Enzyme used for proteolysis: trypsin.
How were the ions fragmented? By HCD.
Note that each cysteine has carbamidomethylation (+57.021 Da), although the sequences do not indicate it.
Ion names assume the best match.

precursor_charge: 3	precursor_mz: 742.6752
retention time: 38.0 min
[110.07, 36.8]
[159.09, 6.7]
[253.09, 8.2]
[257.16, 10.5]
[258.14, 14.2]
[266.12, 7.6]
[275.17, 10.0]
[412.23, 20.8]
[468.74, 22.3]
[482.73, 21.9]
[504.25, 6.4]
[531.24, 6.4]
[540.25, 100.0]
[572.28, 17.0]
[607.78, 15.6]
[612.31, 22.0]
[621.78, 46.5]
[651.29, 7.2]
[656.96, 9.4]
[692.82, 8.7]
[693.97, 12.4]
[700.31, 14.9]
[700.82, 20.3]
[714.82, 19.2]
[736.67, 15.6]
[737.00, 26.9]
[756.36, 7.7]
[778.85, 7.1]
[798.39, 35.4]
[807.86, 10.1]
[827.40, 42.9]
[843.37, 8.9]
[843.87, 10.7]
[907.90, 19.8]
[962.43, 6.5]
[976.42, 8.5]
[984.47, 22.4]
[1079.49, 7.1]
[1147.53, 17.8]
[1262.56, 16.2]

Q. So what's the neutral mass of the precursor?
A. By the relation M = (m/z − 1.00728) × 3, M is 2225.004 Da.

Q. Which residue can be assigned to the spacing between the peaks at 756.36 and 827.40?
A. The spacing of 71.04 matches alanine (A), whose residue mass is 71.04.

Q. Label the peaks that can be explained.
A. 110.07 [imm H], 159.09 [imm W], 253.09 [internal-HD], 257.16 [y2-H2O], 258.14 [y2-NH3], 266.12 [internal-HQ], 275.17 [y2], 412.23 [y3], 482.73 [b9²⁺], 531.24 [b10-H2O²⁺], 540.25 [b10²⁺], 572.28 [b5], 612.31 [y5], 621.78 [b11²⁺], 700.31 [y10²⁺], 714.82 [b12²⁺], 736.67 [precursor-H2O³⁺], 737.00 [precursor-NH3³⁺], 756.36 [b7], 798.39 [y6], 807.86 [b13²⁺], 827.40 [b8], 843.37 [b14²⁺], 843.87 [b14²⁺+i], 907.90 [b15²⁺], 976.42 [b16²⁺], 984.47 [y7], 1079.49 [b10], 1147.53 [y8], 1262.56 [y9]

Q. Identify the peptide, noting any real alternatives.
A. ATNREPSAHDYWWAEHQK, probability 99%

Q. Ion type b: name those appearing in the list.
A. b5, b7, b8, b9, b10, b11, b12, b13, b14, b15 and b16.

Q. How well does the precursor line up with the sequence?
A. From the calculated m/z, 742.6752, an error of 0.0 ppm follows.

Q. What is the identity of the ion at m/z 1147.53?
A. m/z 1147.53 corresponds to y8, i.e. the last 8 residues (YWWAEHQK), charge 1+.